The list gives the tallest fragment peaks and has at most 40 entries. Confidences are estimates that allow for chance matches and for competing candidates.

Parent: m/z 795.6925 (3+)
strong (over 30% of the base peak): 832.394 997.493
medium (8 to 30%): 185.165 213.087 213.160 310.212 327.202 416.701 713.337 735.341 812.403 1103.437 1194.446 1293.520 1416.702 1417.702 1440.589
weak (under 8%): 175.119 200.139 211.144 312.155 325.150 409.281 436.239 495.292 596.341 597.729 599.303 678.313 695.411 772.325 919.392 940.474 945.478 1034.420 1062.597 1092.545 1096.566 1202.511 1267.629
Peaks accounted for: {"175.119": "y1 +R", "735.341": "y7", "832.394": "y8 +P", "416.701": "y8++", "945.478": "y9 +I", "1092.545": "y10 +F", "772.325": "b6", "919.392": "b7 +F", "1034.420": "b8 +D", "1194.446": "b9 +C(+57.02)", "597.729": "b9++", "1293.520": "b10 +V", "1440.589": "b11 +F", "211.144": "int. IP", "213.087": "int. PD"}
Matches:
- DVYHQEFDC(+57.02)VFIPGGYAPDR, probability 0.99
Mods: carbamidomethylation on C9
Molecular formula: C108H149N27O33S
Mass error: +1.0 ppm
Backbone bonds with an ion: 9 of 19
Protein match: Protease I (pfpI, O66869)
Protein positions: 57-76
Order not shown by the fragments: D1-E6, G14-D19

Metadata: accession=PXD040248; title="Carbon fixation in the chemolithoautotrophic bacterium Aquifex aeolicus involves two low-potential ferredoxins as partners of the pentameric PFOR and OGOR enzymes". Sample from Aquifex aeolicus. Sample details: strain: VF5; material: cells; medium: SME mineral medium with H2/CO2 and thiosulfate; time: late exponential phase; extract: soluble fraction. Enzyme used for proteolysis: trypsin. Note that the data were acquired on Q Exactive with HCD fragmentation.